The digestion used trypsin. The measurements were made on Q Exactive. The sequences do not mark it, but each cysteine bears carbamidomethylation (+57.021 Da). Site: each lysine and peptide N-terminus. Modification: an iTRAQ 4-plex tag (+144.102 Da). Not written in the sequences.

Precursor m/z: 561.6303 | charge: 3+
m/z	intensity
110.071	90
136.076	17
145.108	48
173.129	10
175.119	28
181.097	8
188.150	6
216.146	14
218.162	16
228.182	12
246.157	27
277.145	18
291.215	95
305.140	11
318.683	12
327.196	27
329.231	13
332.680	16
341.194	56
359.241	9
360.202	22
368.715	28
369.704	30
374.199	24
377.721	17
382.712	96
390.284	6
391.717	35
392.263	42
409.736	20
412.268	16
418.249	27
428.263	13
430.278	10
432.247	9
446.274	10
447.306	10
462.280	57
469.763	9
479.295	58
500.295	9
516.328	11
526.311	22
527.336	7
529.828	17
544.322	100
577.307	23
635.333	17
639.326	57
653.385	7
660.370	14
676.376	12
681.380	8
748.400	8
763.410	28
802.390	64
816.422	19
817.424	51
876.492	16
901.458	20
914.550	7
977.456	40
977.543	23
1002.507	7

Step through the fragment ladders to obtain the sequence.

Neutral precursor mass: 1681.869 Da, from m/z 561.6303 at charge 3+.

y series, reading in from the C-terminus, initial value water plus a proton (19.018):
y1 291.215: +272.197 = K(+144.10)
y2 392.263: +101.048 = T
y3 479.295: +87.032 = S
y4 639.326: +160.031 = C(+57.02)
y5 802.390: +163.064 = Y
y6 901.458: +99.068 = V
y7 1002.507: +101.049 = T
Interval from the last y ion to the full peptide (MH+): 680.37 = a gap (residues unknown)

b-ion ladder, read starting at the N-terminus, from a single proton (1.007):
b1 216.146: +215.139 = A with the terminal +144.10
b2 329.231: +113.085 = L/I
b3 430.278: +101.047 = T
b4 544.322: +114.044 = N
b5 681.380: +137.058 = H

The assignment is ALTNHTVYCSTK, and calculation gives its mass as 1681.870 Da. The masses do not tell L from I, so that choice is not read from the ladders.

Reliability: 99%
Assignments:
* 110.07 = imm(H)
* 136.08 = imm(Y)
* 145.11 = whole tag
* 188.15 = a1
* 216.15 = b1
* 291.22 = y1
* 329.23 = b2
* 332.68 = b5-17^2+
* 341.19 = b5^2+
* 382.71 = b6-18^2+
* 391.72 = b6^2+
* 392.26 = y2
* 412.27 = b3-18
* 430.28 = b3
* 432.25 = b7-18^2+
* 479.30 = y3
* 516.33 = a4
* 526.31 = b4-18
* 544.32 = b4
* 639.33 = y4
* 653.39 = a5
* 681.38 = b5
* 802.39 = y5
* 901.46 = y6
* 1002.51 = y7